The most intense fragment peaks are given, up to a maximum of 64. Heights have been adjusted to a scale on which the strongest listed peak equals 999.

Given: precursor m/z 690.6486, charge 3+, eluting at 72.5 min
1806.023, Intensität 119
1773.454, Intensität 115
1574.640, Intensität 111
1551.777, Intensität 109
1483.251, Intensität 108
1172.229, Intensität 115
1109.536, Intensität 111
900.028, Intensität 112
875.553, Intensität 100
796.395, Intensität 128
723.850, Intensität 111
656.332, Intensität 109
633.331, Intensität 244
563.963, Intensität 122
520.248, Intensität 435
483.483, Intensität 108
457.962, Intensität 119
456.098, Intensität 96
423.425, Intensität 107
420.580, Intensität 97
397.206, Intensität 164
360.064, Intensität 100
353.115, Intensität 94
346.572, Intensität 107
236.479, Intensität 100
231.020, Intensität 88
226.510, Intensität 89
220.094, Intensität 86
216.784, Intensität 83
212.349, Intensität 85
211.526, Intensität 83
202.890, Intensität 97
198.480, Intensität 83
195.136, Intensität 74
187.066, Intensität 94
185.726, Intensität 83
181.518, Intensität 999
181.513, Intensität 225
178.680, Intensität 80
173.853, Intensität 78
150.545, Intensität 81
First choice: MMSAVLEYGYEYLGNSSR
Estimated confidence: possible
Not ruled out: none
Annotation:
1806.023, Intensität 119 = ?
1773.454, Intensität 115 = ?
1574.640, Intensität 111 = ?
1551.777, Intensität 109 = ?
1483.251, Intensität 108 = ?
1172.229, Intensität 115 = ?
1109.536, Intensität 111 = ?
900.028, Intensität 112 = ?
875.553, Intensität 100 = ?
796.395, Intensität 128 = y_7
723.850, Intensität 111 = ?
656.332, Intensität 109 = ?
633.331, Intensität 244 = y_6
563.963, Intensität 122 = ?
520.248, Intensität 435 = y_5
483.483, Intensität 108 = ?
457.962, Intensität 119 = ?
456.098, Intensität 96 = ?
423.425, Intensität 107 = ?
420.580, Intensität 97 = ?
397.206, Intensität 164 = ?
360.064, Intensität 100 = ?
353.115, Intensität 94 = ?
346.572, Intensität 107 = ?
236.479, Intensität 100 = ?
231.020, Intensität 88 = ?
226.510, Intensität 89 = ?
220.094, Intensität 86 = ?
216.784, Intensität 83 = ?
212.349, Intensität 85 = ?
211.526, Intensität 83 = ?
202.890, Intensität 97 = ?
198.480, Intensität 83 = ?
195.136, Intensität 74 = ?
187.066, Intensität 94 = ?
185.726, Intensität 83 = ?
181.518, Intensität 999 = ?
181.513, Intensität 225 = ?
178.680, Intensität 80 = ?
173.853, Intensität 78 = ?
150.545, Intensität 81 = ?

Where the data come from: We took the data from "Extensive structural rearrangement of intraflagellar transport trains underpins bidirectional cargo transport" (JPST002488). Sample source (organism): Chlamydomonas reinhardtii. Experimental condition: strain: CC-4422 (dhc1b-3, mt+); genotype: dhc1b-3 temperature-sensitive dynein-2 heavy chain mutant; material: cilia; treatment: 34 °C for 10 hours, in situ DSSO cross-linking; medium: Tris-acetate-phosphate (TAP); extract: DSSO cross-linked peptides, size exclusion chromatography fraction; fraction: SEC C4. Digested with trypsin. For these measurements the instrument was Orbitrap Eclipse.